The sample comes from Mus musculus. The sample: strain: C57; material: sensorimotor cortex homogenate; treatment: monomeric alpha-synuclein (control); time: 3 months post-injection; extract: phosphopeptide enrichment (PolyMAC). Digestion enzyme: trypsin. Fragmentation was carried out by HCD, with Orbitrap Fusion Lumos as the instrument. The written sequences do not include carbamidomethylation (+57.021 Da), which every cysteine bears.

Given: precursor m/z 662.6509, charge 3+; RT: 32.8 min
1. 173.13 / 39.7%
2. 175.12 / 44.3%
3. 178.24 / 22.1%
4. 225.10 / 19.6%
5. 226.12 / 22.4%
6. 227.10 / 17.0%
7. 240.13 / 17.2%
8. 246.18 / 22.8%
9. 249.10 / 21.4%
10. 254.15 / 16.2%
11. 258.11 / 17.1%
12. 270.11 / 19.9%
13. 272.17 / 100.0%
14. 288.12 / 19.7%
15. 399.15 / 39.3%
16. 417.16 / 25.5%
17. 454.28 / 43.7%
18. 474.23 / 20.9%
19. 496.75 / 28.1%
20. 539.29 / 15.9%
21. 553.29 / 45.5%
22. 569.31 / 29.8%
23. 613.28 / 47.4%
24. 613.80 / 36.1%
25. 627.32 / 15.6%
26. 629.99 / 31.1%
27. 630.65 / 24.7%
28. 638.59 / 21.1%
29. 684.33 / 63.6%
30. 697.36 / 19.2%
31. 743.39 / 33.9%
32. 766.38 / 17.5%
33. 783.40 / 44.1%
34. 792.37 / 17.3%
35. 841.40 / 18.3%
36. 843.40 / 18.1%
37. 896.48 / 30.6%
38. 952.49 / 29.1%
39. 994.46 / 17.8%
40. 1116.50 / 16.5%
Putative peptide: KEHKENPELVDDLS(ph)PR (0.99)
Mods: phosphorylation on S14 | Precursor error: +2.7 ppm | Matched intensity: 46% | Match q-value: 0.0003 | Observed mass: 1984.931 Da
Identified fragments:
1. 173.13 / 39.7% ?
2. 175.12 / 44.3% y1
3. 178.24 / 22.1% ?
4. 225.10 / 19.6% ?
5. 226.12 / 22.4% ?
6. 227.10 / 17.0% int. PE
7. 240.13 / 17.2% b2-H2O
8. 246.18 / 22.8% ?
9. 249.10 / 21.4% ?
10. 254.15 / 16.2% ?
11. 258.11 / 17.1% ?
12. 270.11 / 19.9% ?
13. 272.17 / 100.0% y2
14. 288.12 / 19.7% ?
15. 399.15 / 39.3% ?
16. 417.16 / 25.5% ?
17. 454.28 / 43.7% y4-H3PO4
18. 474.23 / 20.9% ?
19. 496.75 / 28.1% b8²⁺
20. 539.29 / 15.9% ?
21. 553.29 / 45.5% b9²⁺
22. 569.31 / 29.8% y5-H3PO4
23. 613.28 / 47.4% ?
24. 613.80 / 36.1% ?
25. 627.32 / 15.6% ?
26. 629.99 / 31.1% parent-H3PO4³⁺
27. 630.65 / 24.7% ?
28. 638.59 / 21.1% ?
29. 684.33 / 63.6% y6-H3PO4
30. 697.36 / 19.2% ?
31. 743.39 / 33.9% ?
32. 766.38 / 17.5% b6
33. 783.40 / 44.1% y7-H3PO4
34. 792.37 / 17.3% ?
35. 841.40 / 18.3% ?
36. 843.40 / 18.1% ?
37. 896.48 / 30.6% y8-H3PO4
38. 952.49 / 29.1% ?
39. 994.46 / 17.8% y8
40. 1116.50 / 16.5% ?